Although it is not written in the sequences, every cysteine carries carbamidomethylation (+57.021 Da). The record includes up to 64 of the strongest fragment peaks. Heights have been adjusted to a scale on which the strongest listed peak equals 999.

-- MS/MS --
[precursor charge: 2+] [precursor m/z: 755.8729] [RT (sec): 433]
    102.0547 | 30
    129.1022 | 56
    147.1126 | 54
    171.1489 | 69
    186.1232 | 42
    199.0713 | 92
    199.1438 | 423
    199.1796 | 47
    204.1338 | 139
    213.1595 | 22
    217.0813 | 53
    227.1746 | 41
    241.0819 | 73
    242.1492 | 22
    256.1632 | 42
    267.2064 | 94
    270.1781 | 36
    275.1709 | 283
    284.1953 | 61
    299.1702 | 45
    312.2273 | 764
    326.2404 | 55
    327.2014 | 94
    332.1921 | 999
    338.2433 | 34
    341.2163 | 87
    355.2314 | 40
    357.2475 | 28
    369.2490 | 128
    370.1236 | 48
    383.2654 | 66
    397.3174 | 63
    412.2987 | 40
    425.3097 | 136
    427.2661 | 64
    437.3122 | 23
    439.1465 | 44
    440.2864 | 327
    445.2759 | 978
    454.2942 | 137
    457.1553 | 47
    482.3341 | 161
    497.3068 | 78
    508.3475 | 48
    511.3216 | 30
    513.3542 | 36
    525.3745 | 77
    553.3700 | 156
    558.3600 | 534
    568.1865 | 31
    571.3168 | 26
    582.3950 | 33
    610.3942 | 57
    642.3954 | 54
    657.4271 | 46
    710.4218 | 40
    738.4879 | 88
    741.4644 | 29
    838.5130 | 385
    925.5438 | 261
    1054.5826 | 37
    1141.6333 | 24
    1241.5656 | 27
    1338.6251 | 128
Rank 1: [-17.0265]-QEESESPVERPLK
Confidence: probable
Matched intensity: 15%; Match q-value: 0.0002; Observed mass: 1509.731 Da; Residues whose order the peaks leave open: Q1-E2, P11-L12
Explained peaks: y1 (147.1126); y3 (357.2475); y4 (513.3542); y5 (642.3954); y6 (741.4644); y7 (838.5130); y8 (925.5438); y9 (1054.5826); y10 (1141.6333); y10^2 (571.3168); b2 (241.0819); b3 (370.1236); b4 (457.1553); y1-18 (129.1022); b4-18 (439.1465); b5-18 (568.1865); imm. E (102.0547)

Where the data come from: Cleavage enzyme: trypsin. The measurements were made on Orbitrap Fusion Lumos.